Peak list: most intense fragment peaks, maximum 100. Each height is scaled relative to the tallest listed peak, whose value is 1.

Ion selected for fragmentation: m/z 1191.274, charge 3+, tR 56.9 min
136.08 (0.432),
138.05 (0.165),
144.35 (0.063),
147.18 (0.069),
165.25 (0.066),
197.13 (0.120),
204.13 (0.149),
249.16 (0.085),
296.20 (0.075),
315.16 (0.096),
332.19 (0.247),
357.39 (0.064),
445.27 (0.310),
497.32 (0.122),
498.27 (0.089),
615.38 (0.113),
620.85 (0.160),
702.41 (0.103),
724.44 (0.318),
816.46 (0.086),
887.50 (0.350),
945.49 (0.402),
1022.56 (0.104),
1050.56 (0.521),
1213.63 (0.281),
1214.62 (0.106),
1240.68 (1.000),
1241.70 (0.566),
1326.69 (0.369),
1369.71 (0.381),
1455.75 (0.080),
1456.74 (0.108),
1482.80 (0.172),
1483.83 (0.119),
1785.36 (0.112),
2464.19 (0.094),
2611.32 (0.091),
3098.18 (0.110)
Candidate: IRQVNIYYYLEDDSMSVIEPVVENSGILQGK
P(correct): 99%
Modifications: none
Chemical formula: C159H251N39O52S
Share of listed intensity explained: 75%
Bonds covered: 17 of 30
Source protein: EF-hand domain-containing protein 1 (EFHC1, Q5JVL4)
Protein positions: 117-147
Taxon: Homo sapiens
Precursor neutral mass: 3570.800 Da
Residues whose order the peaks leave open: I1-V4, N5-I6, D12-V17, P20-V22, G26-I27, G30-K31
Identified fragments:
y2	204.13
y3	332.19
y4	445.27
y6	615.38
y7	702.41
y8	816.46
y9	945.49
y12	1240.68
y12++	620.85
y13	1369.71
y14	1482.80
b4	497.32
b4++	249.16
b6	724.44
b7	887.50
b8	1050.56
b9	1213.63
b10	1326.69
b11	1455.75
y3-NH3	315.16
PV internal	197.13
imm. Y	136.08

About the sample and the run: The sample was sourced from Homo sapiens. Experimental condition: material: ejaculated spermatozoa. Protein cleavage by trypsin. MS2 fragmentation method: HCD.